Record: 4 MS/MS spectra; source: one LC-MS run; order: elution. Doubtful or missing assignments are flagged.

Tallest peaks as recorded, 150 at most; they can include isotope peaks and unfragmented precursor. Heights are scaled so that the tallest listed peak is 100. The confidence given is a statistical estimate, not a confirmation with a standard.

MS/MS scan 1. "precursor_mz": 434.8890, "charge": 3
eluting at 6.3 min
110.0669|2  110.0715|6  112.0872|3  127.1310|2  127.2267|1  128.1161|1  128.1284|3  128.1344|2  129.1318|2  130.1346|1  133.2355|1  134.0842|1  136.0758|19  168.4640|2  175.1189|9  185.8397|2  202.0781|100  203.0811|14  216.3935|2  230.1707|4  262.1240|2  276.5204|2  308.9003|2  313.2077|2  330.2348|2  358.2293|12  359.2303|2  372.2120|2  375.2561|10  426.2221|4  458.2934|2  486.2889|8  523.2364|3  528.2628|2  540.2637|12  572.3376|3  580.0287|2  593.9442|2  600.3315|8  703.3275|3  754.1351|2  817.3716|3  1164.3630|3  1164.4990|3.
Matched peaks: 175.1189 y1; 426.2221 y3; 540.2637 y4; 703.3275 y5; 817.3716 y6; 358.2293 b1; 486.2889 b2; 600.3315 b3; 523.2364 y4-17; 262.1240 y4-17^2; 330.2348 a1; 458.2934 a2; 572.3376 a3; 110.0715 Imm-H; 112.0872 Imm-R-17; 136.0758 Imm-Y; 230.1707 tag ion; 127.1310 reporter; 128.1284 reporter; 128.1344 reporter; 129.1318 reporter; 130.1346 reporter; 359.2303 b1 M+1
Peptide call: (tmt)-QQNYNNHR (prob. 95%)
Observed mass: 1301.645 Da

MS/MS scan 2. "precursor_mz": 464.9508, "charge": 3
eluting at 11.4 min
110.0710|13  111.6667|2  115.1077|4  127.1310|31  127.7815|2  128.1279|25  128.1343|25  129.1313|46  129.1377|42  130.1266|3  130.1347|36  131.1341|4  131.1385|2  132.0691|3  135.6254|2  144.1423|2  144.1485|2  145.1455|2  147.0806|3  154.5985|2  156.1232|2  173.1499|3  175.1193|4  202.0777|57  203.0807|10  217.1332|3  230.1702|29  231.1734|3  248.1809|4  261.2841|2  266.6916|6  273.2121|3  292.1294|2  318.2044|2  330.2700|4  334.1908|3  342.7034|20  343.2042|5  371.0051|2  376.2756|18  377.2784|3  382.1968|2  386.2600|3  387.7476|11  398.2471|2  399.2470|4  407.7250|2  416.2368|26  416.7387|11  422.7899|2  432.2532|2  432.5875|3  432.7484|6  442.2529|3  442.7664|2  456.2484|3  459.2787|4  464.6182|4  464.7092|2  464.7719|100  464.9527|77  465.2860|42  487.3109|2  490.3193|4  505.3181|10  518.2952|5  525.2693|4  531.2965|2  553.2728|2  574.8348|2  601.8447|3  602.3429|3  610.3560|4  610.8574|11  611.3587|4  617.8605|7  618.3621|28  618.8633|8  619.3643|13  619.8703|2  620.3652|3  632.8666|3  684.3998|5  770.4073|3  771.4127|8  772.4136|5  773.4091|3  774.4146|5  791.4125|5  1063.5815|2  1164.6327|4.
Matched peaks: no assignments
Peptide call: unidentified
Observed mass: 1391.831 Da

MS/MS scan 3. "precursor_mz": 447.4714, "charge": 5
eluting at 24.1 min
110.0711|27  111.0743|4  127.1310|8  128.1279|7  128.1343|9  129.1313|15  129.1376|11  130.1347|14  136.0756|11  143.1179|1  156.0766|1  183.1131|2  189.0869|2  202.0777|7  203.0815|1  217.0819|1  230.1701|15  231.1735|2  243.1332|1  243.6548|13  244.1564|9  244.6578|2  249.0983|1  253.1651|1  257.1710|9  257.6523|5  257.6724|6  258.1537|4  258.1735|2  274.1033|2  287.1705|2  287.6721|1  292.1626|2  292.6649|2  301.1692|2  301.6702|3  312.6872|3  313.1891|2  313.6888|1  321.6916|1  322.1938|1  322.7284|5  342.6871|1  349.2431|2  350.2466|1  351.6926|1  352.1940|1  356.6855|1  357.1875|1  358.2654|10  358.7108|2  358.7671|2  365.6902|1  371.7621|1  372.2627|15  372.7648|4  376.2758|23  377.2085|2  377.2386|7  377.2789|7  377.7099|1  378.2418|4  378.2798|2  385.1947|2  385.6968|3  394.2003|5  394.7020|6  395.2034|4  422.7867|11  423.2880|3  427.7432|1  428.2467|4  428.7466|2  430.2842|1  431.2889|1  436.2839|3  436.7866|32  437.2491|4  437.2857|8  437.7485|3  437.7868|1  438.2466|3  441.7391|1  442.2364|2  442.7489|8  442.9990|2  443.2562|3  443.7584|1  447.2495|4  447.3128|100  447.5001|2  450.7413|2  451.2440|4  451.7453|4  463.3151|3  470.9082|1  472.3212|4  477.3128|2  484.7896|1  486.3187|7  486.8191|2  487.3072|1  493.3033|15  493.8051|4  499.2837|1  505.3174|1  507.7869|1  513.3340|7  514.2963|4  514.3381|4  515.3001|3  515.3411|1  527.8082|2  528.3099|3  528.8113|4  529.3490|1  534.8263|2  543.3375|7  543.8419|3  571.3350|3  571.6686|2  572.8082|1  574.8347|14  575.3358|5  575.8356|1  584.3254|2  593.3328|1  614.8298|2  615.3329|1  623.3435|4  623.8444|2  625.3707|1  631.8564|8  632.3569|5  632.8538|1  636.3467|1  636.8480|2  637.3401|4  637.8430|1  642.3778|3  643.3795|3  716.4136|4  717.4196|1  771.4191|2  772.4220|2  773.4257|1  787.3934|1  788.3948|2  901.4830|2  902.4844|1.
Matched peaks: 376.2758 y1; 505.3174 y2; 253.1651 y2^2; 716.4136 y4; 358.7108 y4^2; 493.3033 y6^2; 574.8347 y7^2; 631.8564 y8^2; 322.7284 b2^2; 372.2627 b3^2; 436.7866 b4^2; 486.3187 b5^2; 543.3375 b6^2; 358.2654 y1-18; 487.3072 y2-18; 301.6702 y3-17^2; 428.2467 y5-17^2; 484.7896 y6-17^2; 623.3435 y8-17^2; 477.3128 b5-18^2; 534.8263 b6-17^2; 136.0756 Imm-Y; 230.1701 tag ion; 127.1310 reporter; 128.1279 reporter; 128.1343 reporter; 129.1313 reporter; 129.1376 reporter; 130.1347 reporter; 231.1735 tag ion M+1; 372.7648 b3^2 M+1; 377.2789 y1 M+1; 378.2798 y1 M+2; 428.7466 y5-17^2 M+1; 437.2857 b4^2 M+1; 437.7868 b4^2 M+2; 486.8191 b5^2 M+1; 493.8051 y6^2 M+1; 543.8419 b6^2 M+1; 575.3358 y7^2 M+1; 575.8356 y7^2 M+2; 623.8444 y8-17^2 M+1; 632.3569 y8^2 M+1; 632.8538 y8^2 M+2; 717.4196 y4 M+1
Peptide call: (tmt)-K(tmt)GVEVNYIRPNEK(tmt) (prob. 95%)
Observed mass: 2232.321 Da

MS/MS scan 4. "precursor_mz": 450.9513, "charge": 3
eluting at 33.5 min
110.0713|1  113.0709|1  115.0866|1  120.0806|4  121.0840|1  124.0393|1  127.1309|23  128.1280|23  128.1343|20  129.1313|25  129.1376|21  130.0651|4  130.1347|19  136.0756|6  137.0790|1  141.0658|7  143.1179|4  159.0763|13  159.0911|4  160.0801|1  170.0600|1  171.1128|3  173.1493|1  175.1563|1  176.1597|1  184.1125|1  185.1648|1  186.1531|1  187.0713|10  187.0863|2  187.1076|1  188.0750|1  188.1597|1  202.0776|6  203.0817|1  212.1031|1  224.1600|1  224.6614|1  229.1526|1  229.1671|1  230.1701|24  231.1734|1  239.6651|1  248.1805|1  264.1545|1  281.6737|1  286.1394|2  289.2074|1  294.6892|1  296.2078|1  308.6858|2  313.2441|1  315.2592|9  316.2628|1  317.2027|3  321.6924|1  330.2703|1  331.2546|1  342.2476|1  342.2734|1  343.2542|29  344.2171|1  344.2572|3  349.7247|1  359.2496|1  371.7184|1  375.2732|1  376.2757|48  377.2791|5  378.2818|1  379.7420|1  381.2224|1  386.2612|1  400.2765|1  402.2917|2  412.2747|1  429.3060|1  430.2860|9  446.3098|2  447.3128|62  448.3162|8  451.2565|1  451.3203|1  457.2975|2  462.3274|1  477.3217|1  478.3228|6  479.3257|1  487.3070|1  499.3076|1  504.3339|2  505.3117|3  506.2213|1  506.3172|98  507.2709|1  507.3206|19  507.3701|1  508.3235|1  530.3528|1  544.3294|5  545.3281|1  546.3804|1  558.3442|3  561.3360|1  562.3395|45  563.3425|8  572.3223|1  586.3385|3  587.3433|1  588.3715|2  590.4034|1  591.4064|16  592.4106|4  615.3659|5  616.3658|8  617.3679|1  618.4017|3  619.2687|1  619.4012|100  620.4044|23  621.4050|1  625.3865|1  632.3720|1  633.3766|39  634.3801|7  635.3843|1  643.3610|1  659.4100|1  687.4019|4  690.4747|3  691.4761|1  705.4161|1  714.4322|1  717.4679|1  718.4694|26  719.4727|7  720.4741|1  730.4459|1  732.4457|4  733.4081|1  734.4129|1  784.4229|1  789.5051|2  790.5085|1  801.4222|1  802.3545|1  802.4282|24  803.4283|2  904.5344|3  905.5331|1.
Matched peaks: 376.2757 y1; 447.3128 y2; 224.1600 y2^2; 562.3395 y3; 281.6737 y3^2; 633.3766 y4; 732.4457 y5; 343.2542 b1; 506.3172 b2; 619.4012 b3; 718.4694 b4; 789.5051 b5; 904.5344 b6; 359.2496 y1-17; 430.2860 y2-17; 544.3294 y3-18; 615.3659 y4-18; 714.4322 y5-18; 315.2592 a1; 478.3228 a2; 591.4064 a3; 690.4747 a4; 143.1179 int VA-28; 159.0763 int AD-28; 171.1128 int VA; 187.0713 int AD; 286.1394 int VAD; 136.0756 Imm-Y; 230.1701 tag ion; 127.1309 reporter; 128.1280 reporter; 128.1343 reporter; 129.1313 reporter; 129.1376 reporter; 130.1347 reporter; 137.0790 Imm-Y M+1; 160.0801 int AD-28 M+1; 188.0750 int AD M+1; 224.6614 y2^2 M+1; 231.1734 tag ion M+1; 316.2628 a1 M+1; 344.2572 b1 M+1; 377.2791 y1 M+1; 378.2818 y1 M+2; 448.3162 y2 M+1; 479.3257 a2 M+1; 507.3206 b2 M+1; 508.3235 b2 M+2; 545.3281 y3-18 M+1; 563.3425 y3 M+1; 592.4106 a3 M+1; 620.4044 b3 M+1; 621.4050 b3 M+2; 634.3801 y4 M+1; 635.3843 y4 M+2; 691.4761 a4 M+1; 719.4727 b4 M+1; 720.4741 b4 M+2; 790.5085 b5 M+1; 905.5331 b6 M+1
Peptide call: (tmt)-IYIVADAK(tmt) (prob. 98%)
Observed mass: 1349.832 Da

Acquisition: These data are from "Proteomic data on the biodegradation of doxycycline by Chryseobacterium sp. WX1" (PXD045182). Sampled organism(s): Chryseobacterium sp. P567. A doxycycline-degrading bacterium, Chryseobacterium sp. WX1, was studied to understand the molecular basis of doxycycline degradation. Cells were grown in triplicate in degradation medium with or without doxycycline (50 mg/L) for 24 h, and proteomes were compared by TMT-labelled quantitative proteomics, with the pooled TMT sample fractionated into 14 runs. Experimental condition: strain: WX1; material: cells; time: 24 h; medium: doxycycline degradation medium. Digestion protease: trypsin. Mass spectrometer: Orbitrap Exploris 480. Fragmentation method: HCD.